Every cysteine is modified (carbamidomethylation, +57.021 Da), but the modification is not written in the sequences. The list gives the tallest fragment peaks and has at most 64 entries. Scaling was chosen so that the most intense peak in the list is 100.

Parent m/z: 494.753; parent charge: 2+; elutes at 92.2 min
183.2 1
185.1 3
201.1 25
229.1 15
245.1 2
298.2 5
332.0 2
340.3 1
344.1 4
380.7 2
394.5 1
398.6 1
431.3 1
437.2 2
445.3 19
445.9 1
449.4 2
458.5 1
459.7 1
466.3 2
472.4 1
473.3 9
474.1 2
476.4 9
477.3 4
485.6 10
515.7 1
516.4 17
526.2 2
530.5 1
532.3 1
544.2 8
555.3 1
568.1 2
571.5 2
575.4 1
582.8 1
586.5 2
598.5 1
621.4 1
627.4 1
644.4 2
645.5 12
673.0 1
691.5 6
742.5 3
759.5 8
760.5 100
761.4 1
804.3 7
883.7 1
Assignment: DIDEAFLR(+10)
Conf.: 99%
Modified residues: a heavy SILAC label on R8; Calculated mass: 987.4901 Da; Backbone bonds with an ion: 6 of 7; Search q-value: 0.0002; Source protein: L-threonine dehydratase biosynthetic IlvA (ilvA, Q99SJ1); Protein's organism: Staphylococcus aureus; Neutral mass: 987.491 Da; Order not fixed by the main ion series: D1-I2
Peaks accounted for: 185.1 -> y(1); 298.2 -> y(2); 445.3 -> y(3); 516.4 -> y(4); 645.5 -> y(5); 760.5 -> y(6); 380.7 -> y(6)²⁺; 229.1 -> b(2); 344.1 -> b(3); 473.3 -> b(4); 544.2 -> b(5); 691.5 -> b(6); 804.3 -> b(7); 742.5 -> y(6)-H2O; 201.1 -> a(2); 485.6 -> precursor-H2O²⁺; 474.1 -> b(4) isotope; 761.4 -> y(6) isotope

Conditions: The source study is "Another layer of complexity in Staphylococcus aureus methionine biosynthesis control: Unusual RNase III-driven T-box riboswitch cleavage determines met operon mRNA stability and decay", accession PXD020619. Source organism: Staphylococcus aureus subsp. aureus str. Newman. Protease for the digest: trypsin. Precursor fragmentation: CID. MS2 resolution: low (0.5 m/z tolerance).